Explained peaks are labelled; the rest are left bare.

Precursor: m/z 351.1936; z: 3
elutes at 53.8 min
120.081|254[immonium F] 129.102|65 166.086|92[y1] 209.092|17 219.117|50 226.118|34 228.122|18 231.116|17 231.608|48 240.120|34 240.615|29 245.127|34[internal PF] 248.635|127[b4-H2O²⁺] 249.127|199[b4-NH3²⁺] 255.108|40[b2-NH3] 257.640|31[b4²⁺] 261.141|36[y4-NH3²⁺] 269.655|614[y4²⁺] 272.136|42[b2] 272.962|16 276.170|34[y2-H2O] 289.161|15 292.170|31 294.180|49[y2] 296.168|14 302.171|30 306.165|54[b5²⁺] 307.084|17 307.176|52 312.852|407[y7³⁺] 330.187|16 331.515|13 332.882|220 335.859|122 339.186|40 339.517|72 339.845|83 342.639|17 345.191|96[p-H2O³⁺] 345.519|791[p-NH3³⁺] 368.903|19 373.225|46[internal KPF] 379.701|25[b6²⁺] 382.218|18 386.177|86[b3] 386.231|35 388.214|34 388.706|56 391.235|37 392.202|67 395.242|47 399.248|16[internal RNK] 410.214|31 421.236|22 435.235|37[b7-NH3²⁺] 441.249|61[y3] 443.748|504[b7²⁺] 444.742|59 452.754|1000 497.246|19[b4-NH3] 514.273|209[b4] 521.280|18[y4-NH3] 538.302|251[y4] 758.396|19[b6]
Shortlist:
#1 DRNKPFKF - 0.99
Modified residues: none | Theoretical neutral mass: 1050.5611 Da | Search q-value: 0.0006 | Measured neutral mass: 1050.559 Da | Residues the ladder does not order: none

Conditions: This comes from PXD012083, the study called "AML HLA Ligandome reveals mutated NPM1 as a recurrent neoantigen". Material from Homo sapiens was analysed. No protease digestion was performed before the peptides were measured. Fragmentation | CID.